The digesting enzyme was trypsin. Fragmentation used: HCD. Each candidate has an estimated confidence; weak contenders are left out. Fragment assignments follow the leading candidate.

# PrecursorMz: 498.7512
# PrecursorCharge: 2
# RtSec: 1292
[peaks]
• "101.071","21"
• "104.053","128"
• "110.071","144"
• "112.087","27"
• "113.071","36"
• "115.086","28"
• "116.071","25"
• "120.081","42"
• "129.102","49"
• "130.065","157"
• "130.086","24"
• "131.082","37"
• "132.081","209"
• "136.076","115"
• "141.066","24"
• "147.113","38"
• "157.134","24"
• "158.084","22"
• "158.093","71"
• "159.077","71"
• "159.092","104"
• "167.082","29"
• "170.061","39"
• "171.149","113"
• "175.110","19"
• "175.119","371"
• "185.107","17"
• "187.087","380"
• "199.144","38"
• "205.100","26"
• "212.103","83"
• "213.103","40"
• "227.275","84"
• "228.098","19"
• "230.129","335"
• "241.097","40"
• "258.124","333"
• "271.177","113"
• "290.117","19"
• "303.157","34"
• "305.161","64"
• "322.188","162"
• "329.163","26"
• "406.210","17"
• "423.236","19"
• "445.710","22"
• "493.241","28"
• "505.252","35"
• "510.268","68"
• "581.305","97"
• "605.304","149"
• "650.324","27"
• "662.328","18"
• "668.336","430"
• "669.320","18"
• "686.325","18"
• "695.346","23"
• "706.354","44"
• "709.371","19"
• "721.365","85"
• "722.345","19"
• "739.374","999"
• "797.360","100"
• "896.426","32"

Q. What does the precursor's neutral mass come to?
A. The expression (m/z − 1.00728) × 2 evaluates to 995.488 Da.

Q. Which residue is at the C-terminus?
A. Residue: arginine (R).

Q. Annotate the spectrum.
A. y1 +R 175.119, y2 +F 322.188, y3 +T 423.236, y4 +S 510.268, y5 +A 581.305, y6 +S 668.336, y7 +A 739.374, b2 +AW 258.124, b3 +A 329.163, y1-NH3 158.093, y2-NH3 305.161, y3-NH3 406.210, y4-NH3 493.241, y6-H2O 650.324, y7-H2O 721.365, y7-NH3 722.345, a2 230.129, internal AS-CO 131.082, internal AS-H2O 141.066, internal AS 159.077, immonium R-NH3 112.087, immonium F 120.081, immonium W 159.092

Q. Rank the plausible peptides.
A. AWASASTFR, probability 0.99